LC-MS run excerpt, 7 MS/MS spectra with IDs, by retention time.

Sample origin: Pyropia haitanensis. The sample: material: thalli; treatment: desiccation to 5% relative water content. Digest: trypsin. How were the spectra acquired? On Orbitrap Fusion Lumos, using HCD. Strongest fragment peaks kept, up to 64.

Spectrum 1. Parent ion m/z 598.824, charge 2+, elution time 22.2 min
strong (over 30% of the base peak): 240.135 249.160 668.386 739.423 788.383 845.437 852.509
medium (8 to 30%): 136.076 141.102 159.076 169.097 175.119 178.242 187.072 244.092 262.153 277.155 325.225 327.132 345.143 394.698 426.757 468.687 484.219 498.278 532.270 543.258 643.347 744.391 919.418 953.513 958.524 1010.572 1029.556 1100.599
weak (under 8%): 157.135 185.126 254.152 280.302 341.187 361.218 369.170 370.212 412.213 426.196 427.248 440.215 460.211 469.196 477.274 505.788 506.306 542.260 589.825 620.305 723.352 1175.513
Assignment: DAGTIAGLHVSR
Certainty: high, 99%
Runners-up: none in contention
Monoisotopic mass: 1195.6309 Da | Measured neutral mass: 1195.633 Da | Order taken from the database: D1-A2, G7-L8
Fragment ions: 159.076 [a(2)], 175.119 [y(1)], 187.072 [b(2)], 244.092 [b(3)], 262.153 [y(2)], 327.132 [b(4)-H2O], 345.143 [b(4)], 361.218 [y(3)], 370.212 [y(7)²⁺], 426.757 [y(8)²⁺], 440.215 [b(5)-H2O], 477.274 [y(9)²⁺], 498.278 [y(4)], 505.788 [y(10)²⁺], 589.825 [precursor-H2O²⁺], 668.386 [y(6)], 739.423 [y(7)], 852.509 [y(8)], 1010.572 [y(10)]

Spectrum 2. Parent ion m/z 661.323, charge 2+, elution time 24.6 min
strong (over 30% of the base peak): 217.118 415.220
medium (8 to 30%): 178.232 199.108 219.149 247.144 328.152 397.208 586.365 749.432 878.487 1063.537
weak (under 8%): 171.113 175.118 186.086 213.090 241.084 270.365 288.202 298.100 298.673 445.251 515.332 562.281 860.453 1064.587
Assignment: EEGQEYAQVLR
Certainty: high, 98%
Runners-up: none in contention
Monoisotopic mass: 1320.6310 Da | Measured neutral mass: 1320.631 Da | Order taken from the database: G3-Q4, Q8-V9
Fragment ions: 175.118 [y(1)], 241.084 [b(2)-H2O], 288.202 [y(2)], 298.100 [b(3)-H2O], 515.332 [y(4)], 586.365 [y(5)], 749.432 [y(6)], 860.453 [y(7)-H2O], 878.487 [y(7)], 1063.537 [y(9)]

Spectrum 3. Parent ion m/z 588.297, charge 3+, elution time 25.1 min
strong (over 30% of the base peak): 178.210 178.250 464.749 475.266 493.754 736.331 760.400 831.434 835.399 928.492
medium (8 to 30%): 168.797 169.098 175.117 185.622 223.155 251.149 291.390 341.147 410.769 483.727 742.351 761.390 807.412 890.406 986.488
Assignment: HIGPDTDVPAGDIGVSGR
Certainty: fairly high, 90%
Runners-up: none in contention
Monoisotopic mass: 1761.8646 Da | Measured neutral mass: 1761.869 Da | Order taken from the database: H1-I2, G3-D7, G11-I13, G14-R18
Fragment ions: 169.098 [PA internal], 223.155 [a(2)], 251.149 [b(2)], 341.147 [PAGD internal], 464.749 [y(10)²⁺], 475.266 [y(5)], 736.331 [b(7)], 760.400 [y(8)], 831.434 [y(9)], 835.399 [b(8)], 928.492 [y(10)]

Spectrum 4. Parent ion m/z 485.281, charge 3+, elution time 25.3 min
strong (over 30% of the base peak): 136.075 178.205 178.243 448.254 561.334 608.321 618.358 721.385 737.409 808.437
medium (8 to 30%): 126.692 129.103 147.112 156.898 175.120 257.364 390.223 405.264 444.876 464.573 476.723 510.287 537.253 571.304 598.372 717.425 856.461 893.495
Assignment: GQRPAINVGLSVSR
Certainty: fairly high, 90%
Runners-up: none in contention
Monoisotopic mass: 1452.8161 Da | Measured neutral mass: 1452.821 Da | Order taken from the database: G1-A5, I6-N7, S11-S13
Fragment ions: 175.120 [y(1)], 448.254 [y(4)], 510.287 [b(5)], 561.334 [y(5)], 618.358 [y(6)], 717.425 [y(7)], 737.409 [b(7)], 893.495 [b(9)]

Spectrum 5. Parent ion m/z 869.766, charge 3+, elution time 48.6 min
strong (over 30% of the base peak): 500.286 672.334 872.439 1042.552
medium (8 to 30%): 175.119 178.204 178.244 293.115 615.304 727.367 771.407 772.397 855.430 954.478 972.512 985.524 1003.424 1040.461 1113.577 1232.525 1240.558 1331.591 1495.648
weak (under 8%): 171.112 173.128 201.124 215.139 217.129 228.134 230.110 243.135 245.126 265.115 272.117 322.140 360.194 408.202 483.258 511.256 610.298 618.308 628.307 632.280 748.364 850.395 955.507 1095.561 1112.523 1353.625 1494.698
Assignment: LEGSSATVQVYEETAGLTVGDPVER
Certainty: fairly high, 90%
Runners-up: none in contention
Monoisotopic mass: 2606.2712 Da | Measured neutral mass: 2606.276 Da | Order taken from the database: L1-E2, G3-V10, Y11-T14, P22-E24
Fragment ions: 171.112 [GL internal], 173.128 [TV-CO internal], 175.119 [y(1)], 201.124 [TV internal], 215.139 [a(2)], 228.134 [VQ internal], 243.135 [b(2)], 293.115 [YE internal], 483.258 [y(4)-NH3], 500.286 [y(4)], 615.304 [y(5)], 672.334 [y(6)], 727.367 [b(8)-H2O], 771.407 [y(7)], 855.430 [b(9)-H2O], 872.439 [y(8)], 954.478 [b(10)-H2O], 972.512 [b(10)], 985.524 [y(9)], 1042.552 [y(10)], 1095.561 [y(11)-H2O], 1113.577 [y(11)], 1494.698 [b(14)]

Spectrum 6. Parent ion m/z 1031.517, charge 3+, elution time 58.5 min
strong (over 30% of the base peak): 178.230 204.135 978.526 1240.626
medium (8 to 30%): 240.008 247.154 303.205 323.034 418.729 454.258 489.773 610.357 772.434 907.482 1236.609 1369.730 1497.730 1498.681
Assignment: TRPPEAIAAAFDAGQVDFGENYVQELVGK
Certainty: fairly high, 90%
Runners-up: none in contention
Monoisotopic mass: 3091.5251 Da | Measured neutral mass: 3091.529 Da | Order taken from the database: T1-A8, F11-D12, A13-V16, D17-L26, G28-K29
Fragment ions: 204.135 [y(2)], 303.205 [y(3)], 418.729 [b(8)²⁺], 454.258 [b(9)²⁺], 489.773 [b(10)²⁺], 907.482 [b(9)], 978.526 [b(10)], 1240.626 [b(12)], 1497.730 [y(13)]

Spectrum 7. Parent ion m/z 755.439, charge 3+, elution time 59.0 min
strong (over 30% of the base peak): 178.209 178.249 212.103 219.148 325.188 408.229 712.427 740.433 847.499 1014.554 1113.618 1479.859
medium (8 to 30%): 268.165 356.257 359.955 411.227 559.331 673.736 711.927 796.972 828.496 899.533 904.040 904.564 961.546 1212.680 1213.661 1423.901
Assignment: FVPNITIGPLVVDALRPVTDK
Certainty: high, 99%
Runners-up: none in contention
Monoisotopic mass: 2263.2940 Da | Measured neutral mass: 2263.295 Da | Order taken from the database: F1-N4, P9-V11, L15-K21
Fragment ions: 212.103 [PN internal], 219.148 [a(2)], 268.165 [IGP internal], 325.188 [PNI internal], 711.927 [y(13)²⁺], 712.427 [y(13)²⁺ isotope], 740.433 [y(14)²⁺], 796.972 [y(15)²⁺], 828.496 [y(7)], 847.499 [y(16)²⁺], 899.533 [y(8)], 904.040 [y(17)²⁺], 1014.554 [y(9)], 1113.618 [y(10)], 1479.859 [y(14)]